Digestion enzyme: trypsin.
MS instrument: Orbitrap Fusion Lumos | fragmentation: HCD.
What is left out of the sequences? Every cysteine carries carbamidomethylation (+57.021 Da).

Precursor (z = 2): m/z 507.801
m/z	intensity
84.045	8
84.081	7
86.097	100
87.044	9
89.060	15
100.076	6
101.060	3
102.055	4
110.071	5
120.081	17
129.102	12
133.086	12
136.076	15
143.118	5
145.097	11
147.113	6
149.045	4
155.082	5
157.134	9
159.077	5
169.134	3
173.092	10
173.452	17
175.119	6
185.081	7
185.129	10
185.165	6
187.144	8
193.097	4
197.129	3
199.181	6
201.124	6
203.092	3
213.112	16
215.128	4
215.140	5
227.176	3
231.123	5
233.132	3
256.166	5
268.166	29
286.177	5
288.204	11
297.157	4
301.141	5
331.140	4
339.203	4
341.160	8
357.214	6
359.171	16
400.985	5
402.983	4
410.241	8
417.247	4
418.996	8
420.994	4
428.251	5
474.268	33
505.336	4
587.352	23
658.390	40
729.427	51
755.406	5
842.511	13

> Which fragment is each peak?
y1+ +R 175.119 | y2+ +L 288.204 | y3+ +E 417.247 | y4+ +G 474.268 | y5+ +L 587.352 | y6+ +A 658.390 | y7+ +A 729.427 | y8+ +I 842.511 | b2+ +AT 173.092 | b3+ +I 286.177 | b4+ +A 357.214 | b5+ +A 428.251 | b2-H2O+ 155.082 | b3-H2O+ 268.166 | b4-H2O+ 339.203 | b5-H2O+ 410.241 | a2+ 145.097 | internal-IA-CO 157.134 | internal-IA 185.129 | internal-TI-CO 187.144 | internal-TI-H2O 197.129 | internal-TI 215.140 | internal-IAA 256.166 | imm. E-H2O 84.045 | imm. L/I 86.097 | imm. E 102.055

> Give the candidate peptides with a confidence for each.
ATIAALGELR (99%)